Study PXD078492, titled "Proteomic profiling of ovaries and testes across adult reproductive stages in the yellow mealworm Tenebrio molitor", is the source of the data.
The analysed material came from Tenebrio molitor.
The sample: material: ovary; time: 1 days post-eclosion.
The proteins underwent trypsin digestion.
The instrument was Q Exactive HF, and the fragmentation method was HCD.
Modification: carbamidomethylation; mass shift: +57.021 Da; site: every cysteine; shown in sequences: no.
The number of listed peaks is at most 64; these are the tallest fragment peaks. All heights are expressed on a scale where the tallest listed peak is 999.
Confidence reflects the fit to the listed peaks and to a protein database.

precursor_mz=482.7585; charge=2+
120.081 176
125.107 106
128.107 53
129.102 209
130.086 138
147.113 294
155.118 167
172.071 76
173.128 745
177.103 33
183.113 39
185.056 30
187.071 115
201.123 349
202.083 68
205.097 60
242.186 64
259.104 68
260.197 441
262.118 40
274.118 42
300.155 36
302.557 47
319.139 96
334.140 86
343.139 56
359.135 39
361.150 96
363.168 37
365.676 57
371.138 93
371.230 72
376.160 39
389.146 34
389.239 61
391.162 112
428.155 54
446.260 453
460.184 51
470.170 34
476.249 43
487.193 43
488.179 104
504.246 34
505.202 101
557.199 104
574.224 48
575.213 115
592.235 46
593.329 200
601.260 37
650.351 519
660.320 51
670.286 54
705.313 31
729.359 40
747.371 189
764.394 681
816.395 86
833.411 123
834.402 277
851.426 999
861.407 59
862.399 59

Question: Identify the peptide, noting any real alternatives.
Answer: LSNGFGEIK
Probability correct: 99%

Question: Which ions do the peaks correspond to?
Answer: 120.081 -> Imm-F, 129.102 -> y1-18, 130.086 -> y1-17, 147.113 -> y1, 172.071 -> int. NG, 173.128 -> a2, 177.103 -> int. GF-28, 183.113 -> b2-18, 187.071 -> int. GE, 201.123 -> b2, 202.083 -> int. SN, 205.097 -> int. GF, 242.186 -> y2-18, 259.104 -> int. SNG, 260.197 -> y2, 262.118 -> int. GFG, 300.155 -> int. GEI, 319.139 -> int. NGF, 334.140 -> int. FGE, 371.230 -> y3-18, 376.160 -> int. NGFG, 389.239 -> y3, 391.162 -> int. GFGE, 446.260 -> y4, 593.329 -> y5, 650.351 -> y6, 747.371 -> y7-17, 764.394 -> y7, 833.411 -> y8-18, 834.402 -> y8-17, 851.426 -> y8

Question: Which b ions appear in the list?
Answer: b2.

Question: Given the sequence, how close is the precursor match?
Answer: The calculated m/z equals 482.7585; accordingly, the error equals -0.1 ppm.

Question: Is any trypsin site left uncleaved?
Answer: None present.